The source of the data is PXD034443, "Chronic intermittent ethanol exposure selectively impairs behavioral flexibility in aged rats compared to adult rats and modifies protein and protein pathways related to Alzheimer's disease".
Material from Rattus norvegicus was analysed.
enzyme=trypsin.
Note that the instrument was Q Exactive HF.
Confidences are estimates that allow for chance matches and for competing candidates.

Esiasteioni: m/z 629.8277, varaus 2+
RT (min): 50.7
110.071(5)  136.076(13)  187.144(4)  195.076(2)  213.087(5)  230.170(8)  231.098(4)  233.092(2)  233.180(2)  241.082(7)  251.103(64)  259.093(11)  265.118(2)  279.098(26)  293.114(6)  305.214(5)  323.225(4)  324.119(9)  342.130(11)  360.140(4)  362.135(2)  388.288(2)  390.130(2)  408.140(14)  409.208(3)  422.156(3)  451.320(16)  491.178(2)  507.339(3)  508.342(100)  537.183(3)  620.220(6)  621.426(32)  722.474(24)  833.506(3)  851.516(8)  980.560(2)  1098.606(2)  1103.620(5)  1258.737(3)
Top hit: DYEETIGK(+304.21)
Estimated confidence: high, 99%
Calculated mass: 1257.6413 Da | Precursor mass error: -0.4 ppm | Explained intensity: 86% | Taxon: Rattus norvegicus | Measured neutral mass: 1257.641 Da | Residues whose order the peaks leave open: D1-Y2
Ions assigned: 508.342: y2, 251.103: a2, 621.426: y3, 279.098: b2, 722.474: y4, 451.320: y1, 408.140: b3, 136.076: imm Y, 342.130: int. EET-H2O, 259.093: int. EE, 851.516: y5, 241.082: int. EE-H2O, 293.114: int. YE, 620.220: b5-H2O, 213.087: int. ET-H2O, 305.214: intact tag, 231.098: int. ET, 360.140: int. EET, 537.183: b4, 833.506: y5-H2O, 422.156: int. YEE, 265.118: int. YE-CO, 390.130: b3-H2O, 980.560: y6